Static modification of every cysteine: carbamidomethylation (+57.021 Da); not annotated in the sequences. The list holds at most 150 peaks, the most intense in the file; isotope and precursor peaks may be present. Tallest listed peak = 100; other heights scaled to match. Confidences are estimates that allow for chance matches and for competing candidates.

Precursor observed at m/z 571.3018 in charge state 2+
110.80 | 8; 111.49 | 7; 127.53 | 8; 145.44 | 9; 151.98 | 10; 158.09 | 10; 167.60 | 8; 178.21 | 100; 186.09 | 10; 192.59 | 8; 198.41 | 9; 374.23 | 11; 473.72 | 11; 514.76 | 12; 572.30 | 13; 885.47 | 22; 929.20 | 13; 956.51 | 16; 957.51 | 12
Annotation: 158.09 [a2], 186.09 [b2], 885.47 [y6], 956.51 [y7], 957.51 [y7 isotope]
Call: NAAEELK[+114.0429]PR, probable
PTMs: a diglycine remnant of ubiquitin on K7 | Formula: C47H80N16O17 | Species: Homo sapiens | Precursor neutral mass: 1140.589 Da | Residues the ladder does not order: N1-A2, E4-R9

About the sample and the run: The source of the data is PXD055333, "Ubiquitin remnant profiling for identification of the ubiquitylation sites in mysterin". Taxonomy: Homo sapiens. The sample: strain: HEK293T; material: cells; extract: K-ε-GG ubiquitin remnant peptide enrichment. Digested with trypsin. Acquisition details: instrument Orbitrap Fusion Lumos, fragmentation HCD.